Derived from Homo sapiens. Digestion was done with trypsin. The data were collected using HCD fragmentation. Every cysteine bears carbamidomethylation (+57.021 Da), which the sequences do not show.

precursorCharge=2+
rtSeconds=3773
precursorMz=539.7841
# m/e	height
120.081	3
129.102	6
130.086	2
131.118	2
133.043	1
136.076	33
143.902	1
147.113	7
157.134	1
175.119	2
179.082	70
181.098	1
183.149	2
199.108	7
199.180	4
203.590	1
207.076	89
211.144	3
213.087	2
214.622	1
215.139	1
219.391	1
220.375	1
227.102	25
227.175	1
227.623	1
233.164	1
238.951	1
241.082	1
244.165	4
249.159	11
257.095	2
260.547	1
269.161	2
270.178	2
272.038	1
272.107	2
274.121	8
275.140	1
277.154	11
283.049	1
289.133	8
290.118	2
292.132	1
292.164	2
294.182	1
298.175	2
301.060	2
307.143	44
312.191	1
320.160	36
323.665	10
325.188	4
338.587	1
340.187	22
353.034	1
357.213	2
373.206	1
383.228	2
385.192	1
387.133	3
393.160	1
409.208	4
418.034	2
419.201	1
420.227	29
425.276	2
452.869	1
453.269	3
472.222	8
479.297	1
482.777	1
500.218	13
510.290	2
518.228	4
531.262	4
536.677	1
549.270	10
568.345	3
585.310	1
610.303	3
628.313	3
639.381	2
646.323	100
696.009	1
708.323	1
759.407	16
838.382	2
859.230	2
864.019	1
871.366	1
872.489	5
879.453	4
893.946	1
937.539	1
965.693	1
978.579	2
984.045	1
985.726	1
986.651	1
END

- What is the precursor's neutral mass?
  Mass (neutral) 1077.554 Da, computed as (m/z − 1.00728) × 2.

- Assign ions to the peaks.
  [(129.102, "y(1)-H2O+"), (130.086, "y(1)-NH3+"), (133.043, "immonium C(cam)"), (136.076, "immonium Y"), (147.113, "y(1)+"), (179.082, "a(1)+"), (183.149, "IP-CO internal"), (199.108, "PE-CO internal"), (199.180, "LI-CO internal"), (207.076, "b(1)+"), (211.144, "IP internal"), (227.102, "PE internal"), (227.175, "LI internal"), (274.121, "LC internal"), (275.140, "y(4)++"), (289.133, "y(2)-H2O+"), (290.118, "y(2)-NH3+"), (292.164, "a(2)+"), (307.143, "y(2)+"), (320.160, "b(2)+"), (323.665, "y(5)++"), (340.187, "IPE internal"), (420.227, "y(3)+"), (453.269, "LIPE internal"), (500.218, "PELC internal"), (531.262, "y(4)-H2O+"), (549.270, "y(4)+"), (628.313, "y(5)-H2O+"), (646.323, "y(5)+"), (759.407, "y(6)+"), (872.489, "y(7)+")]

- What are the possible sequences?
  [+43.0058]-YLIPELCK
Probability: 99%
Could also be: -

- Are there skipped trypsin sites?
  Missed sites: 0.

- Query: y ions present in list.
  y1, y2, y3, y4, y5, y6 and y7.

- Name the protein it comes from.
  Methylthioribulose-1-phosphate dehydratase (APIP, Q96GX9), residues 26 to 33.